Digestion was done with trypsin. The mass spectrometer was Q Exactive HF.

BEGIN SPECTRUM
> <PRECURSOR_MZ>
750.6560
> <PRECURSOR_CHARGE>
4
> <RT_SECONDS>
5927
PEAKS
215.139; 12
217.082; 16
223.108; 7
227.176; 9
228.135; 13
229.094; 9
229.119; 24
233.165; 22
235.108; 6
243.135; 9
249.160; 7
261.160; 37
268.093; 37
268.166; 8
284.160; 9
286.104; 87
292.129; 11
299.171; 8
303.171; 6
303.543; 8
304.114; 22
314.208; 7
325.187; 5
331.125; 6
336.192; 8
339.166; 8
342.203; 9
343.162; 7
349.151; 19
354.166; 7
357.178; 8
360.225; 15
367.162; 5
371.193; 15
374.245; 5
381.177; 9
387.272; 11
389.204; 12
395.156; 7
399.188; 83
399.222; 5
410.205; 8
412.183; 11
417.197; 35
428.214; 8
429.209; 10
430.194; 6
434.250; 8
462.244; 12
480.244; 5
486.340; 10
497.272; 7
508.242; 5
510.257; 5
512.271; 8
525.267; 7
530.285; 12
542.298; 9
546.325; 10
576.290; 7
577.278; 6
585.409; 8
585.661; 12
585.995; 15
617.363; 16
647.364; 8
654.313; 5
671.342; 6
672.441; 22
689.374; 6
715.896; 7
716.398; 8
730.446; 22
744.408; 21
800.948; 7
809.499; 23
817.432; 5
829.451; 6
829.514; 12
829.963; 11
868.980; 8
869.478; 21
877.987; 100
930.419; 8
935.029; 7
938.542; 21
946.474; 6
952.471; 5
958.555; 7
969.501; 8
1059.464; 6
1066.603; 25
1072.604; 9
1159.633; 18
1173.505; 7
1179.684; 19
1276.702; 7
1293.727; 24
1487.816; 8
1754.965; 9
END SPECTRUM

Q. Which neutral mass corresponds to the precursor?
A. Evaluating 4 × (m/z − 1.00728) gives 2998.595 Da.

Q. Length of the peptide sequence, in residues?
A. Its length is 27 residues.

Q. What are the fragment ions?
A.
y16 2+: 877.987
y9: 1066.603
y11: 1293.727
y7: 809.499
y6: 672.441
y16-NH3 2+: 869.478
y13 2+: 744.408
y8: 938.542
int. NAY: 349.151
y10: 1179.684
int. LQE: 371.193
y16 3+ isotope: 585.995
int. GIG: 228.135
int. PGIGH: 462.244
y16 3+: 585.661
y3: 387.272
b4-NH3: 412.183
y4: 486.340
b4: 429.209
y16: 1754.965
b5: 542.298
int. NIE-H2O: 339.166
y5: 585.409
int. NIE: 357.178
y16-H2O 2+: 868.980
y13: 1487.816
int. EINA: 428.214
b9: 969.501
int. IPG: 268.166
int. INA: 299.171
y12 2+ isotope: 716.398
y11 2+: 647.364
int. PGIGHN: 576.290
y12 2+: 715.896
y11-NH3: 1276.702
b5-NH3: 525.267
y14 2+: 800.948
b6: 671.342
int. PGIG: 325.187
b6-NH3: 654.313
b9-NH3: 952.471

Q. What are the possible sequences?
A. LSNNIEINAYIPGIGHNLQEHSVVLVR
Est. probability: 0.99

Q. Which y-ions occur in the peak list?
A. y3, y4, y5, y6, y7, y8, y9, y10, y11, y12, y13, y14 and y16.

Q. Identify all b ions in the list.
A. b4, b5, b6 and b9.